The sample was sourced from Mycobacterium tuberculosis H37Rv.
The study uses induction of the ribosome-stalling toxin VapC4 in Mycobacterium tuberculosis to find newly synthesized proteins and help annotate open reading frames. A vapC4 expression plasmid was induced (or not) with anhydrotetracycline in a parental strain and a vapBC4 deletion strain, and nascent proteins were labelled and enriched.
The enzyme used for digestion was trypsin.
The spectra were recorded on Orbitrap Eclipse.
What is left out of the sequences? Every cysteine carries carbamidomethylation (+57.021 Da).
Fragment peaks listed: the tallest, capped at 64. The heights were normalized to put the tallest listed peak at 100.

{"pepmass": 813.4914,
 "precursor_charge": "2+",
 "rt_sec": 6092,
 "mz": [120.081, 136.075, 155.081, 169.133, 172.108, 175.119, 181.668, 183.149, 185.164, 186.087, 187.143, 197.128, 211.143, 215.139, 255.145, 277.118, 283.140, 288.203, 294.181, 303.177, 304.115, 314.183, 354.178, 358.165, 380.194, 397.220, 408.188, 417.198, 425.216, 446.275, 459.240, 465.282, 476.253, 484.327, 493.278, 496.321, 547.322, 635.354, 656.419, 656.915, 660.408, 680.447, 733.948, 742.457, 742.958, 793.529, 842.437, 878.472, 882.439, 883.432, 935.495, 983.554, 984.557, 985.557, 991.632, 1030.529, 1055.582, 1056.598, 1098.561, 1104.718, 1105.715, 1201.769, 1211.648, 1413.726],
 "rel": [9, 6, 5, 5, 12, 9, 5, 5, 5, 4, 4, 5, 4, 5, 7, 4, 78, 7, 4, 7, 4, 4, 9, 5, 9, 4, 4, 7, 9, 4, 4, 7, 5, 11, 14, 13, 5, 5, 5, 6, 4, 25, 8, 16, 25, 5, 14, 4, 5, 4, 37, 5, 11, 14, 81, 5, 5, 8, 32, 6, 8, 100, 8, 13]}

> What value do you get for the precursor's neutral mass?
Neutral mass = 2 × (m/z − 1.00728) = 1624.968 Da.

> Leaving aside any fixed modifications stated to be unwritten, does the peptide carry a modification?
None to report.

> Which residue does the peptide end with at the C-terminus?
Arginine (R).

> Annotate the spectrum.
175.119 = y(1); 288.203 = y(2); 484.327 = y(4); 680.447 = y(6); 793.529 = y(7); 991.632 = y(9); 496.321 = y(9)^2; 1104.718 = y(10); 1201.769 = y(11); 742.457 = y(14)^2; 425.216 = b(5); 635.354 = b(7); 656.419 = y(12)-H2O^2; 733.948 = y(14)-NH3^2; 408.188 = b(5)-NH3; 397.220 = a(5); 155.081 = PG internal; 169.133 = PV-CO internal; 183.149 = PL-CO internal; 186.087 = GQ internal; 187.143 = TL-CO internal; 197.128 = PV internal; 211.143 = PL internal; 215.139 = TL internal; 283.140 = PGQ internal; 294.181 = PVP internal; 354.178 = APGQ internal; 380.194 = PGQP internal; 493.278 = PGQPL internal; 656.915 = y(12)-H2O^2 M+1; 742.958 = y(14)^2 M+1

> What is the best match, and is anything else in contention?
1. AAPGQPLPTLPVPVLR, probability 99%

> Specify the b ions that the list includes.
b5 and b7.

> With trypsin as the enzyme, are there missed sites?
The peptide contains none.

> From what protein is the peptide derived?
Probable molybdenum cofactor guanylyltransferase (mobA, P9WJQ9), residues 59 to 74.